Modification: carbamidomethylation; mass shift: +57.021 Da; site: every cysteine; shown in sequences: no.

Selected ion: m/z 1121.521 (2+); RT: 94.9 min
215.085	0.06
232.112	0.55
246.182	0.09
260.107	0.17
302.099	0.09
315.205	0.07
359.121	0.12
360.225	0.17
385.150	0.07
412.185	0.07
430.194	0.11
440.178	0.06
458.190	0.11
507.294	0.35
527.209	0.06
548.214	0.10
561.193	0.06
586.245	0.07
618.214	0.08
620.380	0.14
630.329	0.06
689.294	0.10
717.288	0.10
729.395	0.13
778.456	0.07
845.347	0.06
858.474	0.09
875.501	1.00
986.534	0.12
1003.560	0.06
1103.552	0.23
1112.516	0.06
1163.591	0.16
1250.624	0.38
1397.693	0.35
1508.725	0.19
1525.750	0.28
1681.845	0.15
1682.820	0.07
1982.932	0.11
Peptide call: CVN(deam)GEGVQFSCQPGTIFNVK
Confidence: 95%
Modified residues: deamidation on N3; Monoisotopic mass: 2241.0194 Da; Explained intensity: 79%; Backbone bonds with an ion: 12 of 19; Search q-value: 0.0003; Neutral mass: 2241.027 Da; Order taken from the database: C1-V2, N3-E5, G6-V7, P13-T15, V19-K20
Fragment matches: 232.112 is a2; 246.182 is y2; 260.107 is b2; 302.099 is int(N(deam)GE); 359.121 is int(N(deam)GEG); 360.225 is y3; 507.294 is y4; 561.193 is b5; 620.380 is y5; 630.329 is int(PGTIFN); 689.294 is a7; 717.288 is b7; 845.347 is b8; 858.474 is y8-NH3; 875.501 is y8; 986.534 is y9-NH3; 1003.560 is y9; 1112.516 is precursor-H2O^2; 1163.591 is y10; 1250.624 is y11; 1397.693 is y12; 1508.725 is y13-NH3; 1525.750 is y13; 1681.845 is y15; 1982.932 is y18

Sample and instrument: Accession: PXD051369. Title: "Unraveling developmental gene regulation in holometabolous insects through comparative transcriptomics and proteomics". Origin (species): Bombyx mori. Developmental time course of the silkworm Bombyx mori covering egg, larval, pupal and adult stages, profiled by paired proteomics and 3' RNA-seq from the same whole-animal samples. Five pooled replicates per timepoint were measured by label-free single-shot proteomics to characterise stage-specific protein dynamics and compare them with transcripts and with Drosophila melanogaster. Experimental condition: material: whole animal; time: pupa, day 3 post-pupation; stage: pupa. The proteins underwent trypsin digestion. Spectra from Orbitrap Exploris 480, fragmentation method HCD.